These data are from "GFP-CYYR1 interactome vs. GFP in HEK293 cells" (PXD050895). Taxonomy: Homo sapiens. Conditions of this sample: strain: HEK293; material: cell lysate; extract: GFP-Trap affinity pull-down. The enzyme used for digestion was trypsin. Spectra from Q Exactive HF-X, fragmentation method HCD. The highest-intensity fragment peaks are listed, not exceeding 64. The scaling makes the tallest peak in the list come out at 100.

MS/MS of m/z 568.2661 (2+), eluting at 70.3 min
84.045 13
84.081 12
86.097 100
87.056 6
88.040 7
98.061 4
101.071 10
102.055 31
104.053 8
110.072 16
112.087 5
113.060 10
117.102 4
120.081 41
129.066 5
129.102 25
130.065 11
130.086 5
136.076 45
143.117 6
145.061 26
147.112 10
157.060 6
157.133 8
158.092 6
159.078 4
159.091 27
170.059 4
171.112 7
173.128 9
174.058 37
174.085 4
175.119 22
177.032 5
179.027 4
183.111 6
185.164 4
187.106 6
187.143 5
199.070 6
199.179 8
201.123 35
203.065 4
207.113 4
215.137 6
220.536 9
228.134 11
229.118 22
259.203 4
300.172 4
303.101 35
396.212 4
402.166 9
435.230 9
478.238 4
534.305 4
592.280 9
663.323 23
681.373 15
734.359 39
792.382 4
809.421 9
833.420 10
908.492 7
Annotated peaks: 86.10 (immonium L/I) | 734.36 (y7) | 174.06 (b1) | 303.10 (b2) | 102.06 (immonium E) | 663.32 (y6) | 175.12 (y1) | 84.05 (immonium E-H2O) | 833.42 (y8) | 592.28 (y5) | 402.17 (b3) | 104.05 (immonium M) | 87.06 (immonium N) | 158.09 (y1-NH3) | 112.09 (immonium R-NH3) | 478.24 (y4)
Top hit: [Acetyl]-MEVAANCSLR, 0.99
Formula: C45H78N14O16S2; Calculated monoisotopic mass: 1134.5162 Da; Precursor mass error: +1.3 ppm; Bonds covered: 7 of 9; Protein: NudC domain-containing protein 1 (NUDCD1, Q96RS6); Location: 1-10; Precursor neutral mass: 1134.518 Da; Order not shown by the fragments: C7-L9